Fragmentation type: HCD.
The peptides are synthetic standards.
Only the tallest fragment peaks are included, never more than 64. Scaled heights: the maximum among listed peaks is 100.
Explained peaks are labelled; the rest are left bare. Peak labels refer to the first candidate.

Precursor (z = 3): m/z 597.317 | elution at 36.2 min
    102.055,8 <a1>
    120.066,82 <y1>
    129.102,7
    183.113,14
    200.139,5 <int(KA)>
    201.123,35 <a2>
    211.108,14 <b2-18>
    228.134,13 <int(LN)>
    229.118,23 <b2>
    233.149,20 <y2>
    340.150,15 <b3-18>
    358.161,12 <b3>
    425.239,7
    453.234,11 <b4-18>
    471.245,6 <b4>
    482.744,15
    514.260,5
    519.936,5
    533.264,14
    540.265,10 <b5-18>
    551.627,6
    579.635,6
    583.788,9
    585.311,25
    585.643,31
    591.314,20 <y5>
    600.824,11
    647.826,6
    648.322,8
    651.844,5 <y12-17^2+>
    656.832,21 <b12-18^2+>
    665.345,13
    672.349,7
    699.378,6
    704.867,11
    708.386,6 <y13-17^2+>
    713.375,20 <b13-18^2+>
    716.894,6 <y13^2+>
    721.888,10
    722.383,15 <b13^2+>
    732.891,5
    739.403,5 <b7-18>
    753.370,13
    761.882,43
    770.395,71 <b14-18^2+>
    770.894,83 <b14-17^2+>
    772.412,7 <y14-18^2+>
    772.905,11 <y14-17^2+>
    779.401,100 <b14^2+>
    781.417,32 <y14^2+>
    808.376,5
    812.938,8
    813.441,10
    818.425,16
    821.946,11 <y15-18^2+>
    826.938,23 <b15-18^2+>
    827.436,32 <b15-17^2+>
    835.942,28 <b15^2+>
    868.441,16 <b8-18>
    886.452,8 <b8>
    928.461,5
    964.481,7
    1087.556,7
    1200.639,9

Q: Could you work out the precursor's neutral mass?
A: With 1.00728 as the proton mass, (m/z − 1.00728) × 3 = 1788.929 Da.

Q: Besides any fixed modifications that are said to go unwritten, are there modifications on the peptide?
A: No.

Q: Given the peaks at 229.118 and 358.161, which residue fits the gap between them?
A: Gap: 129.043 | Match: glutamate (E) | Residue mass: 129.043

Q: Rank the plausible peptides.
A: EVELSKAEKNAMLNIT - 99%

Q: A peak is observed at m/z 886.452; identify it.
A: The ion b8 accounts for m/z 886.452: the first 8 residues (EVELSKAE), charge 1+.

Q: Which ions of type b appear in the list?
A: b2, b3, b4, b8, b13, b14 and b15.

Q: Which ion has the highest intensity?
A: m/z 779.401 is identified as b14^2+, representing the first 14 residues (EVELSKAEKNAMLN), charge 2+.

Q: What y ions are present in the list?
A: y1, y2, y5, y13 and y14.